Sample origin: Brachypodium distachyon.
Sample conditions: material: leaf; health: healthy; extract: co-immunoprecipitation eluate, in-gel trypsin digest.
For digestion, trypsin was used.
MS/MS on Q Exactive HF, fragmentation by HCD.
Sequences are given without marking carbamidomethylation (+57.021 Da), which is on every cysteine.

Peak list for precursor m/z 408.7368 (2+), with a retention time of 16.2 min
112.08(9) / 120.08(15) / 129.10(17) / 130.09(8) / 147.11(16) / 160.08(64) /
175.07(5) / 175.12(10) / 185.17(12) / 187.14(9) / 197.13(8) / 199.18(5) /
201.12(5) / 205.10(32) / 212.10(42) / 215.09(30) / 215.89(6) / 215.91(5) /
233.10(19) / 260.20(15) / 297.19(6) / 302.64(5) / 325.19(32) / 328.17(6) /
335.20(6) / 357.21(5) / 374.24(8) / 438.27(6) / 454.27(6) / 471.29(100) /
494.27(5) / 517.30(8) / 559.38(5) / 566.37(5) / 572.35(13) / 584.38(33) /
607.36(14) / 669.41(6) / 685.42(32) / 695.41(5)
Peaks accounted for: y1-H2O+ 129.10 | y1-NH3+ 130.09 | y1+ 147.11 | a2+ 205.10 | internal PN 212.10 | b2-H2O+ 215.09 | b2+ 233.10 | y2+ 260.20 | internal LPN 325.19 | b3-H2O+ 328.17 | y3-NH3+ 357.21 | y3+ 374.24 | internal LPNI 438.27 | y4-NH3+ 454.27 | y4+ 471.29 | y5+ 584.38 | y6+ 685.42
Likeliest peptide: MTLPNIK, high
PTMs: none
Calculated mass: 815.4575 Da
Error: +1.9 ppm
Bond coverage: 6 of 6
Measured neutral mass: 815.459 Da
Stretches of unproven order: none